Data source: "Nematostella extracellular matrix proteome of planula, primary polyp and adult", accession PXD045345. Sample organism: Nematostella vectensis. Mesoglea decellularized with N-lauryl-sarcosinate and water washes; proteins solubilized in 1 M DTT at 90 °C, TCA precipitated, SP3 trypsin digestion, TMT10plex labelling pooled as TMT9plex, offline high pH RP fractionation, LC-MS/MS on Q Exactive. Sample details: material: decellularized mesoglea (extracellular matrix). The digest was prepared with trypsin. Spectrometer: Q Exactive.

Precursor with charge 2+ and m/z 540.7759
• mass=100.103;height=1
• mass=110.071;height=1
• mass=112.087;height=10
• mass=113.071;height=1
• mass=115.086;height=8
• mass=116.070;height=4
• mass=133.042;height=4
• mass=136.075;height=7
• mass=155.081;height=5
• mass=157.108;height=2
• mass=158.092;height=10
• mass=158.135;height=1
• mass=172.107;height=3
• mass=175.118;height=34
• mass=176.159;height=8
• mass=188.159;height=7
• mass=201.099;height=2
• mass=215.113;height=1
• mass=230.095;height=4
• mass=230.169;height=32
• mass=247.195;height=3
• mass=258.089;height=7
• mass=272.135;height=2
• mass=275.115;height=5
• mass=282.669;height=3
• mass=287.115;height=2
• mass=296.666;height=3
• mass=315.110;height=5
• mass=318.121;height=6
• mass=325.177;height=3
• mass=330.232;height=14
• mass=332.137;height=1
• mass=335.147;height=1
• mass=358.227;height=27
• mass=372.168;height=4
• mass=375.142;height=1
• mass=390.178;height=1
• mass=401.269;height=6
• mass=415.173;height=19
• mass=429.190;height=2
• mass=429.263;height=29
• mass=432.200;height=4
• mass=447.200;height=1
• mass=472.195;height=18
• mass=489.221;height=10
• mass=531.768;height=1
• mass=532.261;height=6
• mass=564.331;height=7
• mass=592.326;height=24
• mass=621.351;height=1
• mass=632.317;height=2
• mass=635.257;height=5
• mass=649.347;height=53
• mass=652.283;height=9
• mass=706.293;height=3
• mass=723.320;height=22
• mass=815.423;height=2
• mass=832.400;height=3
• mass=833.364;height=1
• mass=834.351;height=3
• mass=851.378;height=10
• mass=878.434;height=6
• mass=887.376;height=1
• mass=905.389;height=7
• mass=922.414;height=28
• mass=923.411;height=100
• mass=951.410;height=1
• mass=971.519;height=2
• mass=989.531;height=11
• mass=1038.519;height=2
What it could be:
1) [TMT6plex]-QAYGPC[Carbamidomethyl]R - high
Chemical formula: C43[13C]4H74N13[15N]O13S
Monoisotopic mass: 1079.5385 Da
Share of listed intensity explained: 61%
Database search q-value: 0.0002
From protein: Kazal-like domain-containing protein (NEMVEDRAFT_v1g215469, A7SPL6)
Residues: 23-29
Species: Nematostella vectensis
Fragment ions:
R-NH3 immonium: 112.087
C(cam) immonium: 133.042
Y immonium: 136.075
internal GP: 155.081
y(1)-H2O: 157.108
y(1)-NH3: 158.092
y(1): 175.118
internal PC[Carbamidomethyl]-CO: 230.095
cleaved tag: 230.169
internal PC[Carbamidomethyl]: 258.089
internal GPC[Carbamidomethyl]: 315.110
y(2)-NH3: 318.121
a(1): 330.232
y(2): 335.147
b(1): 358.227
a(2): 401.269
y(3)-NH3: 415.173
b(2): 429.263
y(3): 432.200
y(4)-NH3: 472.195
y(4): 489.221
p-H2O++: 531.768
p-NH3++: 532.261
a(3): 564.331
b(3): 592.326
a(4): 621.351
b(4)-NH3: 632.317
y(5)-NH3: 635.257
b(4): 649.347
y(5): 652.283
y(6)-NH3: 706.293
y(6): 723.320